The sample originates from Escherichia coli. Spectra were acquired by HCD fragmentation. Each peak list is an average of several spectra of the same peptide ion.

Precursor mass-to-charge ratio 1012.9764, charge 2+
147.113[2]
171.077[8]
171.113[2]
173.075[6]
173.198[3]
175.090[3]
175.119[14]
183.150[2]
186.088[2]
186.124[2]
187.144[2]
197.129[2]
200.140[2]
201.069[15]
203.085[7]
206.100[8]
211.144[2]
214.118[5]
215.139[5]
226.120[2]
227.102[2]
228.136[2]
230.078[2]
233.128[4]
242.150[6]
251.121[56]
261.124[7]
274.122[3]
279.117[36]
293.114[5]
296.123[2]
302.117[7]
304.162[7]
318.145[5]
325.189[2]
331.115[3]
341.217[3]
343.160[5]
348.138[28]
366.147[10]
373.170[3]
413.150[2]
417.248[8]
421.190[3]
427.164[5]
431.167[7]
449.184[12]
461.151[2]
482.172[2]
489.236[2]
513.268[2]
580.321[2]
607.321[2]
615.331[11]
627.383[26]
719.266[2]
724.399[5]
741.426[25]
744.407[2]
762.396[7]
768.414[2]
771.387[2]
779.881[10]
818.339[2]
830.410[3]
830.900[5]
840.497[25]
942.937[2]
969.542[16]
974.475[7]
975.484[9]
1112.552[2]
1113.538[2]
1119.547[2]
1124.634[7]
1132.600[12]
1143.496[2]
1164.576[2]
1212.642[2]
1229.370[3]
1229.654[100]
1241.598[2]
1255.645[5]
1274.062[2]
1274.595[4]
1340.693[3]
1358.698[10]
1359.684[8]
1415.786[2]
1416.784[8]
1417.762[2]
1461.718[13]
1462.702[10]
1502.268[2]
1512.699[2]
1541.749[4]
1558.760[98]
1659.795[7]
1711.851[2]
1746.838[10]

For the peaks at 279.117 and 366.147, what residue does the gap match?
The interval measures 87.030 and matches serine (S), residue mass 87.032.

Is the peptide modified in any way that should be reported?
Modifications to report: none.

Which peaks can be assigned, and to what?
175.119  y1
304.162  y2
417.248  y3
627.383  y5
741.426  y6
840.497  y7
969.542  y8
1132.600  y9
1229.654  y10
615.331  y10^2
1358.698  y11
1461.718  y12
1558.760  y13
779.881  y13^2
1659.795  y14
830.410  y14^2
1746.838  y15
279.117  b2
366.147  b3
724.399  y6-17
1340.693  y11-18
348.138  b3-18
449.184  b4-18
251.121  a2
173.075  int PC-28
183.150  int PI-28
186.124  int VN-28
201.069  int PC
211.144  int PI
214.118  int VN
227.102  int EP
233.128  int PY-28
261.124  int PY
293.114  int YE
302.117  int TPC
325.189  int NPI
343.160  int EVN
427.164  int PCEP
431.167  int TPCE
489.236  int PYEV
719.266  int PCEPYE
1359.684  y11+i
1462.702  y12+i

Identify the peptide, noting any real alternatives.
1) MFSTPCEPYEVNPILER: 99%

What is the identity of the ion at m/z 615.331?
m/z 615.331: y10^2, the last 10 residues (PYEVNPILER), charge 2+.

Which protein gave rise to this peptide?
Citrate synthase (gltA, P0ABH7), residues 202 to 218.

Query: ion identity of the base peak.
m/z: 1229.654 | Ion: y10 | Description: the last 10 residues (PYEVNPILER), charge 1+